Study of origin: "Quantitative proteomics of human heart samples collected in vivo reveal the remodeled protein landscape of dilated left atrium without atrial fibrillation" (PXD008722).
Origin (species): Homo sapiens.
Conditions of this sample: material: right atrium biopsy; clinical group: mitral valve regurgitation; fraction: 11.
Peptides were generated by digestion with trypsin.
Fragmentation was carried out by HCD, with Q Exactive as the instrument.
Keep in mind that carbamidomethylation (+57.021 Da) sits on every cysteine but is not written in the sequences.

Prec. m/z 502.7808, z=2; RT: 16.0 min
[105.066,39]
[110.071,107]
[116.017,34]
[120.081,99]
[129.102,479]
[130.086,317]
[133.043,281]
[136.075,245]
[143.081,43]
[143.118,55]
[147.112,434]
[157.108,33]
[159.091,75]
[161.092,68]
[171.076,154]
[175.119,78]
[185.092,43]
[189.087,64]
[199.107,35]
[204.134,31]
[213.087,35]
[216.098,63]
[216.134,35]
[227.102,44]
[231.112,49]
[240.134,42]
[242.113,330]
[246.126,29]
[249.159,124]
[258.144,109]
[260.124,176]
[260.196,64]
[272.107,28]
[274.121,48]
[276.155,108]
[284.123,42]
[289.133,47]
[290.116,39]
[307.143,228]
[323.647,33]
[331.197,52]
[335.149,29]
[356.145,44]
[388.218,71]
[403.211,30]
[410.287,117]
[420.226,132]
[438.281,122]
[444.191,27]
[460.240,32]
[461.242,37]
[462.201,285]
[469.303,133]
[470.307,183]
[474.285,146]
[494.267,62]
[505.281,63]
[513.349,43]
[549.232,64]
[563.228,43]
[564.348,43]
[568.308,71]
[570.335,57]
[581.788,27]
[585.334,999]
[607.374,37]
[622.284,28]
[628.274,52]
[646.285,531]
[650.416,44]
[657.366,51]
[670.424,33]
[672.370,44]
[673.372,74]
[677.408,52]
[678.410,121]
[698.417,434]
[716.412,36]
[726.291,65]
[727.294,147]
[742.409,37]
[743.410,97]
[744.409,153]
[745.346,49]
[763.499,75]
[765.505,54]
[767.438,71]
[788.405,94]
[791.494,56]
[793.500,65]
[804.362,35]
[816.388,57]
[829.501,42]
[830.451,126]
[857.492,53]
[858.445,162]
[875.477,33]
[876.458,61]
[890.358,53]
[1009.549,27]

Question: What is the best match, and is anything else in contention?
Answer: RIISDLCK
Conf.: 99%

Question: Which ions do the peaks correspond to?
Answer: 129.102 [y1-H2O], 130.086 [y1-NH3], 133.043 [Imm-C(cam)], 147.112 [y1], 289.133 [y2-H2O], 290.116 [y2-NH3], 307.143 [y2], 420.226 [y3], 470.307 [b4], 494.267 [prec-NH3^2], 568.308 [b5-NH3], 585.334 [b5], 622.284 [y5], 670.424 [a6], 698.417 [b6], 830.451 [a7], 858.445 [b7]

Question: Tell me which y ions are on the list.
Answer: y1, y2, y3 and y5.

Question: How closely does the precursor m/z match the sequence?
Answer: A theoretical m/z of 502.7815 puts the error at -1.4 ppm.